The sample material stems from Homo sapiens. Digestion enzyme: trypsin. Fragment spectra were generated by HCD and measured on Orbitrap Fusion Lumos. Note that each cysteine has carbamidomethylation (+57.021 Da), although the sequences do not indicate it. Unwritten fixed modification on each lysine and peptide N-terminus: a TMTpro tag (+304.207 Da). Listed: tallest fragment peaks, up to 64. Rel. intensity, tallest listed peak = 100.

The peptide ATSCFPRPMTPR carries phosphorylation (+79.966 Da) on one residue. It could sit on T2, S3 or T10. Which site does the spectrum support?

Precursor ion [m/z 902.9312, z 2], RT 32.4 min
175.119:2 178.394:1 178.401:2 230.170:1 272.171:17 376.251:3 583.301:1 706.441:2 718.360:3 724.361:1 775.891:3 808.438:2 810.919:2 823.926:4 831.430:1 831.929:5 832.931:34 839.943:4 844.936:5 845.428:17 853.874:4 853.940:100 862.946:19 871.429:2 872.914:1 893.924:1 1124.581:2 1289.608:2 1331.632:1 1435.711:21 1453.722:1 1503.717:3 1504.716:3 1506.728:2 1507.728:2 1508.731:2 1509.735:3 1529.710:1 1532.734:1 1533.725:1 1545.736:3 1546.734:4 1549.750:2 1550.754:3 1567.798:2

The modification resides on T10; written in full, ATSCFPRPMT[Phospho]PR. The assignment to T10 agrees with b_4 at 724.361, b_5 at 871.429 and b_7 at 1124.581, while the assignment to S3 does not. The assignment to T10 agrees with b_4 at 724.361, b_5 at 871.429 and b_7 at 1124.581, while the assignment to T2 does not.

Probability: 99%
Peak assignments:
y_1: 175.12
y_2: 272.17
b_1: 376.25
y_5-H3PO4: 583.30
b_10-H3PO4++: 718.36
b_4: 724.36
parent-H3PO4++: 853.94
b_5: 871.43
parent-H2O++: 893.92
b_7: 1124.58
y_11-H3PO4: 1331.63
b_10-H3PO4: 1435.71